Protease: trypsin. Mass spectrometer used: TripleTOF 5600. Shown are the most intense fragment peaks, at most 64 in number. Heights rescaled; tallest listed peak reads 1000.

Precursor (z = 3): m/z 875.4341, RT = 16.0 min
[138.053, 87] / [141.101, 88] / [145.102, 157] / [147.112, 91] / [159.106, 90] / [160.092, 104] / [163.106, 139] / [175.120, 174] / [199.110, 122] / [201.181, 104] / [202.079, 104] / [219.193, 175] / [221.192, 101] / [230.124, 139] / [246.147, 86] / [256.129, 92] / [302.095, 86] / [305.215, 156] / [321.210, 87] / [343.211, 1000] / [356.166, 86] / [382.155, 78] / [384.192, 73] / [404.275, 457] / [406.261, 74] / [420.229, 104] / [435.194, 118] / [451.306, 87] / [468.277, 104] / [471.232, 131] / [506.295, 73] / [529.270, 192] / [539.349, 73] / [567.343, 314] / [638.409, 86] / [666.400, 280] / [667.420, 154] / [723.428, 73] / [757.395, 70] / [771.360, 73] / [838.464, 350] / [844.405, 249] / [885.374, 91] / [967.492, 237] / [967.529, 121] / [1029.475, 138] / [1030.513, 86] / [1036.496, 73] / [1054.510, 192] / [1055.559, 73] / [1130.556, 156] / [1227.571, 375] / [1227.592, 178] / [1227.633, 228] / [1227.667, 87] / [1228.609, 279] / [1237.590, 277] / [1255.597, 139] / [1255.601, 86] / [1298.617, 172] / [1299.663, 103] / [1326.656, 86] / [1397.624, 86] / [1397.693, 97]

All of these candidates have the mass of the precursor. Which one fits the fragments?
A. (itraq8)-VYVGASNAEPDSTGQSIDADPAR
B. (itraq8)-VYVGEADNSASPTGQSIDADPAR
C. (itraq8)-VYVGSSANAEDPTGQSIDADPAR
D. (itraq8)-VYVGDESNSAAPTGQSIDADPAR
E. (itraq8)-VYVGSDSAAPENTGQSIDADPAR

D
Ion matches (b and y): 11 for A, 13 for B, 13 for C, 18 for D and 12 for E.

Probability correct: 99%
Labelled peaks: y1 175.120; y3 343.211; y5 529.270; y7 757.395; y8 844.405; y11 1130.556; y12 1227.592; y13 1298.617; y21^2 1029.475; b1 404.275; b2 567.343; b3 666.400; b4 723.428; b5 838.464; b6 967.492; b9 1255.601; b10 1326.656; b11 1397.693; b9-H2O 1237.590; a2 539.349; a3 638.409; PTG internal 256.129; GDE internal 302.095